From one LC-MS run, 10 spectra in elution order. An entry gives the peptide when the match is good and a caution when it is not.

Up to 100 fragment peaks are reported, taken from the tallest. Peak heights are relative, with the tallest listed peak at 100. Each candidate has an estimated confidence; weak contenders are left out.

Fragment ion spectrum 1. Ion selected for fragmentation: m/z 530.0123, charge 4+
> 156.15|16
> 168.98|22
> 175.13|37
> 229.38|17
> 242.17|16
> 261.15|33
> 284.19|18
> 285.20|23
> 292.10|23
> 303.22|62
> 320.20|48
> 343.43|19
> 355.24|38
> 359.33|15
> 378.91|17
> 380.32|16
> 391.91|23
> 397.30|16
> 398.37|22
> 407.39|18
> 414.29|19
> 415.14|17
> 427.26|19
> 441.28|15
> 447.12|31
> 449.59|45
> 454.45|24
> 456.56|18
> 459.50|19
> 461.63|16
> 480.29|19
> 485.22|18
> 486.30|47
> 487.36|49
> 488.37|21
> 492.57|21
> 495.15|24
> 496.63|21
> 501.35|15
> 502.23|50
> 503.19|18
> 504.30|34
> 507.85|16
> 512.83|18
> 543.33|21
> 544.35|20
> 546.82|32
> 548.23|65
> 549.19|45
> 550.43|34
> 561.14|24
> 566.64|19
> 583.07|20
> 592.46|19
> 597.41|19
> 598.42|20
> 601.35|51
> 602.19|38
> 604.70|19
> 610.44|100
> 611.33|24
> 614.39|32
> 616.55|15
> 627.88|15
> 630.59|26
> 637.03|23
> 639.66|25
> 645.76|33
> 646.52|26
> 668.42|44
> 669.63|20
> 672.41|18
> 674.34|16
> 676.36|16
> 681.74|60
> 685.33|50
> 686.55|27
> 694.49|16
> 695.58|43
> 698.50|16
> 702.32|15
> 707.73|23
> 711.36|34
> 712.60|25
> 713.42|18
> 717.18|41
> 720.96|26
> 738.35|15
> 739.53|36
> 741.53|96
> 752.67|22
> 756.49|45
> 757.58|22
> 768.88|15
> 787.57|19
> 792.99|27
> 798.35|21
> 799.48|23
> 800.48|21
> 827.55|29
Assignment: not identified

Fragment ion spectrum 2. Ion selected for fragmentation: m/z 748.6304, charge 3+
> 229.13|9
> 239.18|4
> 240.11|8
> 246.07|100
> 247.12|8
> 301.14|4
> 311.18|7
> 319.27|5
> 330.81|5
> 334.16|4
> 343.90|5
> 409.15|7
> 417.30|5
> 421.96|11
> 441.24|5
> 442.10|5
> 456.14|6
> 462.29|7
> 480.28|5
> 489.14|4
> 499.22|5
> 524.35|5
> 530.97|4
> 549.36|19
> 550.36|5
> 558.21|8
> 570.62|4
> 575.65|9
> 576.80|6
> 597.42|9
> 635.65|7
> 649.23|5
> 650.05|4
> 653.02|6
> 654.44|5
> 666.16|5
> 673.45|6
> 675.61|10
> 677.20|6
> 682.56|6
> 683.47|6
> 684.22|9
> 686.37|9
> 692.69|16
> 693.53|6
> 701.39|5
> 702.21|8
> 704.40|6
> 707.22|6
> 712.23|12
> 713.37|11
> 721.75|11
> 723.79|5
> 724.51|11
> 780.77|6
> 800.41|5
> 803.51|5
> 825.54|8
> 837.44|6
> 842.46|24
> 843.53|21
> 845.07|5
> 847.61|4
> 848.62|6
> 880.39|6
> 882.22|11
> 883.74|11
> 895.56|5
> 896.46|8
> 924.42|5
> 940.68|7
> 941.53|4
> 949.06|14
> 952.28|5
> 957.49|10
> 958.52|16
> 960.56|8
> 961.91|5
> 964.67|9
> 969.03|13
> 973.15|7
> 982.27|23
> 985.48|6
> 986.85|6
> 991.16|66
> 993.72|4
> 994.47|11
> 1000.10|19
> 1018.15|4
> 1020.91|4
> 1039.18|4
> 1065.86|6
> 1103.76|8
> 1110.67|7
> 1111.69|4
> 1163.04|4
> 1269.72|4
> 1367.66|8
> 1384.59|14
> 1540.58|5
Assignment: EQAGGDATENFEDVGHSTDAR plus a calcium ion in place of two protons (+37.947 Da), site not determined (confidence 90%)
Fragment ions: {"246.07": "y2", "991.16": "b19-H2O++", "842.46": "y8", "1000.10": "b19++", "549.36": "y5", "958.52": "y18++", "1384.59": "b13-H2O", "712.23": "b8-H2O", "421.96": "y8++", "957.49": "y9", "684.22": "y12-H2O++", "686.37": "y6", "229.13": "y2-NH3", "240.11": "b2-H2O", "558.21": "b6", "311.18": "b3-H2O", "462.29": "y4", "550.36": "y5 isotope", "301.14": "a3"}

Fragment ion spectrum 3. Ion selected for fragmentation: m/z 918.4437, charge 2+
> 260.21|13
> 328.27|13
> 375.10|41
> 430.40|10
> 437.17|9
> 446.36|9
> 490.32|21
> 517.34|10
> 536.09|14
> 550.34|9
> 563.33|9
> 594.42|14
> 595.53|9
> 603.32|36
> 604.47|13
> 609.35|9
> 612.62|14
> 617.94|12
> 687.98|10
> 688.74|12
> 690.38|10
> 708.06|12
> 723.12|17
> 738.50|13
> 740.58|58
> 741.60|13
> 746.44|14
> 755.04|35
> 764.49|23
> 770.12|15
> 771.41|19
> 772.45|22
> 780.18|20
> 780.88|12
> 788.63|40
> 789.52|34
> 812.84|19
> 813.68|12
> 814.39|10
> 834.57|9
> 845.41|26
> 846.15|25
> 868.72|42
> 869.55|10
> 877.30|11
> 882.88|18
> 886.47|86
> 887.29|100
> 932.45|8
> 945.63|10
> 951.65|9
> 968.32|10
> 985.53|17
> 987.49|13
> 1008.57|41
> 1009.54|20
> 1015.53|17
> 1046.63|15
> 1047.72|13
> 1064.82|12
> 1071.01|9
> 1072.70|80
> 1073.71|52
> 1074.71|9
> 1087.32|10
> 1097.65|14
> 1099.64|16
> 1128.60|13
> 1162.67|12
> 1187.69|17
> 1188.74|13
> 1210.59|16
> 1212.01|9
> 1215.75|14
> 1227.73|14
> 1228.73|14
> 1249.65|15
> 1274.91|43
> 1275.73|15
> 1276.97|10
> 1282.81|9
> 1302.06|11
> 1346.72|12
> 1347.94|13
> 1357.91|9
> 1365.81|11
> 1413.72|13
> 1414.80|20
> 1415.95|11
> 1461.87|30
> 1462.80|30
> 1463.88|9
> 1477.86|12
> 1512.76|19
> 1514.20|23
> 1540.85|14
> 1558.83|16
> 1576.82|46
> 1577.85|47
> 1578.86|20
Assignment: VLDSFSN[Deamidated]GM[Oxidation]KHLDDLK (confidence 99%)
Molecular formula: C79H126N20O28S
Matched intensity: 40%
Backbone bonds with an ion: 11 of 15
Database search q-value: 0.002
Fragment ions: {"1072.70": "y9", "740.58": "y6", "1073.71": "y9 isotope", "1577.85": "b14 isotope", "1576.82": "b14", "1274.91": "y11", "868.72": "y7", "375.10": "y3", "603.32": "y5", "755.04": "y13++", "1462.80": "b13 isotope", "1461.87": "b13", "764.49": "b7", "490.32": "y4", "1015.53": "y8", "1187.69": "y10", "1558.83": "b14-H2O", "1275.73": "y11 isotope", "594.42": "y10++", "746.44": "b7-H2O", "1215.75": "b11-H2O", "260.21": "y2", "604.47": "y5 isotope", "328.27": "b3", "1188.74": "y10 isotope", "741.60": "y6 isotope", "1346.72": "b12", "869.55": "y7 isotope"}

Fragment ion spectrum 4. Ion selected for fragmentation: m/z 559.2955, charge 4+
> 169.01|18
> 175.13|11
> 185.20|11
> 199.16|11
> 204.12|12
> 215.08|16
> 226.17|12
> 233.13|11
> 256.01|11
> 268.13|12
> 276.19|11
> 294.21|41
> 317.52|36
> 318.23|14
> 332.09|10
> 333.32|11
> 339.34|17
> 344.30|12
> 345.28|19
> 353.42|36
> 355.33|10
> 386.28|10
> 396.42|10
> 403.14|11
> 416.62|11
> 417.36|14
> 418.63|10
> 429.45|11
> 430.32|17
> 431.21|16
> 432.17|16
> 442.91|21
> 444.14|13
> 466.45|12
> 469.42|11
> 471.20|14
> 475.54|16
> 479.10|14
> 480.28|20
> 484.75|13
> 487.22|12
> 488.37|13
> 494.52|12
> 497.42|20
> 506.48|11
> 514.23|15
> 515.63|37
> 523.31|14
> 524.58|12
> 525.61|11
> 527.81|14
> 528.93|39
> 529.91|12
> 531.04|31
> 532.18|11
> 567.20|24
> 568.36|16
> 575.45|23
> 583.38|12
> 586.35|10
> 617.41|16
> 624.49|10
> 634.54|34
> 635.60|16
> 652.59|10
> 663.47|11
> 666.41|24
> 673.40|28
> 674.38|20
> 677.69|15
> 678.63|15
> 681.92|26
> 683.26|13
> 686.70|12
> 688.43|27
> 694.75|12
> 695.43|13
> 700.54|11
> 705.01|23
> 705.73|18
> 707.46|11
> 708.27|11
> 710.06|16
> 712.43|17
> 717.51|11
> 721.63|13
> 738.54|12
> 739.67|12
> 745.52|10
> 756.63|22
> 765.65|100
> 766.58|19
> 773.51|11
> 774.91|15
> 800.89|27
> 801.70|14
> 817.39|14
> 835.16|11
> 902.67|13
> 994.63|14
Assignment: PAVTQHAPYFKGTAVVSGEFK (confidence 99%)
Molecular formula: C104H156N26O29
Matched intensity: 23%
Backbone bonds with an ion: 10 of 20
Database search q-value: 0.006
Fragment ions: {"765.65": "y14++ or y7", "294.21": "y2", "353.42": "b7++", "317.52": "b6++", "634.54": "b6", "567.20": "y5", "666.41": "y6", "497.42": "b5", "480.28": "y4", "169.01": "b2", "994.63": "y10", "268.13": "b3"}

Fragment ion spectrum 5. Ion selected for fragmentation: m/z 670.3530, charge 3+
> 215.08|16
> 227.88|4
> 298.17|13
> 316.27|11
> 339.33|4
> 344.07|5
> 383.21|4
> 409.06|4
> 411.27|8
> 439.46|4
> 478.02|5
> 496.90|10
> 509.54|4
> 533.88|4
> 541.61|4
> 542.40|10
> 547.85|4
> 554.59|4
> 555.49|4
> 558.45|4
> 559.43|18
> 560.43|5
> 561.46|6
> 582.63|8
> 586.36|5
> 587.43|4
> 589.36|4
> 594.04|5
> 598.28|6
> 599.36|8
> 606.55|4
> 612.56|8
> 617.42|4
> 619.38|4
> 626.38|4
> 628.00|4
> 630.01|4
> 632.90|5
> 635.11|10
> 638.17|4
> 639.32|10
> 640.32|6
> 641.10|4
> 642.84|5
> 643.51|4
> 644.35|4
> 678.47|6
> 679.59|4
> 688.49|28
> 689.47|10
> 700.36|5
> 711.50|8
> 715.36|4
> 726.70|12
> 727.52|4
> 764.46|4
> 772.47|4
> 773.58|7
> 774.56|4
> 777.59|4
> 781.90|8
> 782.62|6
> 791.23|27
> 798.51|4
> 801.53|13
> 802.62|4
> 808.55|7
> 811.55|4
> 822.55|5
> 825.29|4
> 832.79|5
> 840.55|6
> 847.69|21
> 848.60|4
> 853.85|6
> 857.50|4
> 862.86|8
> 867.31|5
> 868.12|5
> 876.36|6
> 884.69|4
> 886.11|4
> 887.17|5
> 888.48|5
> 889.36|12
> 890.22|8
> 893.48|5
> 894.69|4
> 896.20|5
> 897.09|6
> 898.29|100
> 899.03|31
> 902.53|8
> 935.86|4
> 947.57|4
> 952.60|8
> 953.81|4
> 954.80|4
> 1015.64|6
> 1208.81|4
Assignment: TITLEVEPSDTIENVKAK, carrying a sodium ion in place of a proton (+21.982 Da) at an undetermined site (confidence 90%)
Fragment ions: {"898.29": "y16++", "688.49": "y6", "791.23": "y14++", "847.69": "y15++", "559.43": "y5", "215.08": "b2 or b4++", "298.17": "b3-H2O", "801.53": "y7", "316.27": "b3", "689.47": "y6 isotope", "542.40": "y5-NH3", "496.90": "b9++", "902.53": "y8", "781.90": "y14-H2O++", "599.36": "y16+++", "411.27": "b4-H2O", "808.55": "b7", "560.43": "y5 isotope", "802.62": "y7 isotope"}

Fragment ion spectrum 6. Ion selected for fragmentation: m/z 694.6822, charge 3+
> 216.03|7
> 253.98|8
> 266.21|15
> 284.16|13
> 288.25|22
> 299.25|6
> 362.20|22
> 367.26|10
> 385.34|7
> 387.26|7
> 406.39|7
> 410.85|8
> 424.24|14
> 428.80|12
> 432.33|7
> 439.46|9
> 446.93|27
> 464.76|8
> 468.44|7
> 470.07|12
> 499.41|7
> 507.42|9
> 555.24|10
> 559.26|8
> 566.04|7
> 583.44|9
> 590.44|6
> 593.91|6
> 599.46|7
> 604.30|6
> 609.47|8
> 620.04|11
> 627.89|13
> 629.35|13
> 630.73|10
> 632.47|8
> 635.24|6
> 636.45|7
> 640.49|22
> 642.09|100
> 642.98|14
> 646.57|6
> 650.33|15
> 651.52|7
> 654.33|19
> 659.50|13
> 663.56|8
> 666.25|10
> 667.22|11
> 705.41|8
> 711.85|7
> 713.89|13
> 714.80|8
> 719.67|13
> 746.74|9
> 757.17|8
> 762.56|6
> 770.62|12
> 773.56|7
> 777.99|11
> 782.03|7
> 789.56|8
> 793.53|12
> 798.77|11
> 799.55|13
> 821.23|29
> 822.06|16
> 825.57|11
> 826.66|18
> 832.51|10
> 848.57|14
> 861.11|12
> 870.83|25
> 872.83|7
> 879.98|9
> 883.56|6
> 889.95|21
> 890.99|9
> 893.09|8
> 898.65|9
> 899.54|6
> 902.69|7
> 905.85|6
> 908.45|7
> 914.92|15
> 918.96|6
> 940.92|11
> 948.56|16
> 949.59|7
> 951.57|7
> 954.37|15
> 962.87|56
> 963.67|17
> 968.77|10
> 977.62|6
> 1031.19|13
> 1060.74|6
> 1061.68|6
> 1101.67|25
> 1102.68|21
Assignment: SAPSVTLFPPSKEELDTNK plus a sodium ion in place of a proton (+21.982 Da), site not determined (confidence 90%)
Protein match: Ig-like domain-containing protein (JEQ12_007521, A0A836CU14)
Fragment ions: {"642.09": "y17+++", "962.87": "y17++", "821.23": "y14++", "870.83": "y15++ or y7", "640.49": "y11++", "719.67": "y6", "770.62": "y13++", "861.11": "b16++", "968.77": "b18++", "590.44": "y5"}

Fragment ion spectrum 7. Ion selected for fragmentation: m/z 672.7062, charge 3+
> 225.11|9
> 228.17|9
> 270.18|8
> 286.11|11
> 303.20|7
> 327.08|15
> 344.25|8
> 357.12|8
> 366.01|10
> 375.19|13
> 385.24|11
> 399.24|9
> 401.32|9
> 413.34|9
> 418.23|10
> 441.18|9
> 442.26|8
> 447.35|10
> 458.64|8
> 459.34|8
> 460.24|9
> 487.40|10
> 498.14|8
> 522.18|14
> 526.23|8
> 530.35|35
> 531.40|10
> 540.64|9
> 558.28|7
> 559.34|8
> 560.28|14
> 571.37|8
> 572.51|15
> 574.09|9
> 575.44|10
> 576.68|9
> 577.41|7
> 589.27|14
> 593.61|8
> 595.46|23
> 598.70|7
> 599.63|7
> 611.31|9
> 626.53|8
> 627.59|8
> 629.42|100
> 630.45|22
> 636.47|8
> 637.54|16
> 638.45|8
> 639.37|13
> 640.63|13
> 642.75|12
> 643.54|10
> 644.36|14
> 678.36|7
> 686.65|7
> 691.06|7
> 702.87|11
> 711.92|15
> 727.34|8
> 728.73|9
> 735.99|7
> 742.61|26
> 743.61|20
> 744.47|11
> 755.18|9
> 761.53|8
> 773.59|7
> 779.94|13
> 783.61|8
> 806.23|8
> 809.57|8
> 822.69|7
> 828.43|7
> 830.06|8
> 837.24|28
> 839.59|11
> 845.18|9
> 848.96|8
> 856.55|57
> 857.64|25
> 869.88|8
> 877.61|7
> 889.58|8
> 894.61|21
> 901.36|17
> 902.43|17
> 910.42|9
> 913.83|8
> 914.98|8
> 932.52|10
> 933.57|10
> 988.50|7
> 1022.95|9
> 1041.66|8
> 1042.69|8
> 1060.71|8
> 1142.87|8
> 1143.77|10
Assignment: TNKDSNTLTK[Carbamidomethyl]NIVEILR (confidence 75%)
Fragment ions: {"629.42": "y5", "856.55": "y7", "530.35": "y4", "837.24": "y14++", "742.61": "y6", "857.64": "y7 isotope", "630.45": "y5 isotope", "901.36": "y15++", "531.40": "y4 isotope", "401.32": "y3", "441.18": "b4-H2O", "1142.87": "y9", "1041.66": "y8", "270.18": "y2-H2O", "459.34": "b4", "344.25": "b3", "761.53": "b7", "735.99": "y12++"}

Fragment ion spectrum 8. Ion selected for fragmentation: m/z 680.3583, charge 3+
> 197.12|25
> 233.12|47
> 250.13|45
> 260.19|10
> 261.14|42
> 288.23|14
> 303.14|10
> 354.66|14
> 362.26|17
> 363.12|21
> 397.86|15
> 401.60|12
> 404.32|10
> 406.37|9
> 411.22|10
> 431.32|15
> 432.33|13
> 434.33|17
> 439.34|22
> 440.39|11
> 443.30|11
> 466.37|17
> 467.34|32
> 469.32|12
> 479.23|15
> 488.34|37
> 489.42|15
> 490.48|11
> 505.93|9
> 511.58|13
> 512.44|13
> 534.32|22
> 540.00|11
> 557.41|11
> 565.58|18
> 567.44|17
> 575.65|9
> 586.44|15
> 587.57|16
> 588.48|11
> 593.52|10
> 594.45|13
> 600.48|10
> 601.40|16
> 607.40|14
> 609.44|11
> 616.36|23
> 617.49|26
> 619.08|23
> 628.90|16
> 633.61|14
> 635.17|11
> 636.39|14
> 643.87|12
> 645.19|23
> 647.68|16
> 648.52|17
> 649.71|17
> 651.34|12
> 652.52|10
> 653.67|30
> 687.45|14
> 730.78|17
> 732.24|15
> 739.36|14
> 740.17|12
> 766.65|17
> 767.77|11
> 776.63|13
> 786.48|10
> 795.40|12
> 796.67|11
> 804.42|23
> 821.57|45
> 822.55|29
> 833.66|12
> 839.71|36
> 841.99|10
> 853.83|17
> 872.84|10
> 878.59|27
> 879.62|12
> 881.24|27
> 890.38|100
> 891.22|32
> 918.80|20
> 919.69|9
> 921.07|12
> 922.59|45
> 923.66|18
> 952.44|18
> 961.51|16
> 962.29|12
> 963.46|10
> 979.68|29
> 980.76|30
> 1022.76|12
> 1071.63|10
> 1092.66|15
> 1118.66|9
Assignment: unidentified

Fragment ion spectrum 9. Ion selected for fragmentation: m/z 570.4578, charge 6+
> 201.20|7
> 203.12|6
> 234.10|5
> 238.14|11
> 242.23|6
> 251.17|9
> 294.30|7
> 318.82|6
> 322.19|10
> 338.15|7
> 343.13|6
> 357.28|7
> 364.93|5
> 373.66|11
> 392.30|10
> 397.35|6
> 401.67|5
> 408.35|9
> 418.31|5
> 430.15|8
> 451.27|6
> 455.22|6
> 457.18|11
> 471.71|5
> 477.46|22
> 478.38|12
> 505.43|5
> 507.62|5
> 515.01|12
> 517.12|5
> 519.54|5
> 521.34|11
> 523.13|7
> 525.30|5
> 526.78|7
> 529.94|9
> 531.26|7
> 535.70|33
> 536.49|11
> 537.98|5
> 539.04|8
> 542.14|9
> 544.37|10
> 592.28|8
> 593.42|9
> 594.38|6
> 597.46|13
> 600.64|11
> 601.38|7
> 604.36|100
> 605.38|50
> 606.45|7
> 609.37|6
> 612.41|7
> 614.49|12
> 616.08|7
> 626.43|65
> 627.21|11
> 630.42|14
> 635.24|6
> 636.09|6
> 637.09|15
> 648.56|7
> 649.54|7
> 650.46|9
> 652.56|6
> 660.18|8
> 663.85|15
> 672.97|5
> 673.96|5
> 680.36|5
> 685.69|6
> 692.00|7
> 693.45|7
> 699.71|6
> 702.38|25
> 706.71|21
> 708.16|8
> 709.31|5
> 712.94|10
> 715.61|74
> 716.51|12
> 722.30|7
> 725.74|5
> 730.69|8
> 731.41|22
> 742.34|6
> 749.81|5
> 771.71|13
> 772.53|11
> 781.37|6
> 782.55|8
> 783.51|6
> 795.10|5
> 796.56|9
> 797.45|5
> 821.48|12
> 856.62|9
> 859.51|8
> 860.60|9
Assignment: AVGHLDDLPGTLSDLSDLHAHKLRVDPVNFK and a calcium ion in place of two protons (+37.947 Da), position not fixed by the fragments (confidence 90%)
Fragment ions: {"604.36": "y5", "715.61": "b14++", "626.43": "y16+++", "605.38": "y5 isotope", "702.38": "y6-NH3 or y18+++", "614.49": "b12++", "373.66": "b7++", "593.42": "b6", "408.35": "y3", "294.30": "y2"}

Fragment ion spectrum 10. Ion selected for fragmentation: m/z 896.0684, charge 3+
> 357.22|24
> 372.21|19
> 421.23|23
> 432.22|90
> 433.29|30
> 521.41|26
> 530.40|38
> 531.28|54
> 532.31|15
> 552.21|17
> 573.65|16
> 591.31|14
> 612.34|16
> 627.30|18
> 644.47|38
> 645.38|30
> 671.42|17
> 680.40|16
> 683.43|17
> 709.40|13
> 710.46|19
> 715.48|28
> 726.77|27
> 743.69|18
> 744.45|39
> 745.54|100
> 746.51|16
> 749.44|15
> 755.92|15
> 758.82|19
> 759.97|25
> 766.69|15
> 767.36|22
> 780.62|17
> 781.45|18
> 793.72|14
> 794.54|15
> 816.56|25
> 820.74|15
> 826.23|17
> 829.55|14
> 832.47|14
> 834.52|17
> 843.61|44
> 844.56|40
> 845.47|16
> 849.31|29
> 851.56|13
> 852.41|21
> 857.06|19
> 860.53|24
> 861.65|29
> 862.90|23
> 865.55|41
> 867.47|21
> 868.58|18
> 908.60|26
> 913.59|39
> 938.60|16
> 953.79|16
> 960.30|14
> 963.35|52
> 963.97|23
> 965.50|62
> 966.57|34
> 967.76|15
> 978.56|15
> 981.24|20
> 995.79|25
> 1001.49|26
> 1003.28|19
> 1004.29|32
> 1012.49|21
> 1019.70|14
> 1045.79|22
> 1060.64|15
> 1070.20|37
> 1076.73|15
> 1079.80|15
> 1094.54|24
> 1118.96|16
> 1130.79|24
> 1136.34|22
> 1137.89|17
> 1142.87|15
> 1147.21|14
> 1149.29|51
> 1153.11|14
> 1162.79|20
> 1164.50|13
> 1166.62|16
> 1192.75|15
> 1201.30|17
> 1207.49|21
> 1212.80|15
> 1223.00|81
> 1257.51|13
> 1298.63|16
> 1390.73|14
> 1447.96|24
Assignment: EIFGTDVVEYEC[Carbamidomethyl]QEGYTLVGEAR + a sodium ion in place of a proton (+21.982 Da) (site open) (confidence 90%)
Fragment ions: {"745.54": "y7", "432.22": "y4", "1223.00": "y21++", "965.50": "y9", "531.28": "y5", "963.35": "y16++", "1149.29": "y20++", "843.61": "b8-H2O", "744.45": "b7-H2O", "913.59": "y15++", "530.40": "b5-H2O", "644.47": "y6", "1070.20": "y18++", "966.57": "y9 isotope", "433.29": "y4 isotope", "861.65": "b14++ or b8", "908.60": "y8", "1094.54": "y10", "767.36": "y13++", "1012.49": "y17++", "746.51": "y7 isotope", "532.31": "y5 isotope"}

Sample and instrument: The sample was sourced from Ovis aries. Experimental condition: strain: Ile-de-France; material: granulosa cells from preovulatory follicles; fraction: gel band 4. The proteins had been digested by trypsin. The measurements were made on LTQ Orbitrap Velos. Expect fragment mass errors of up to 0.5 m/z.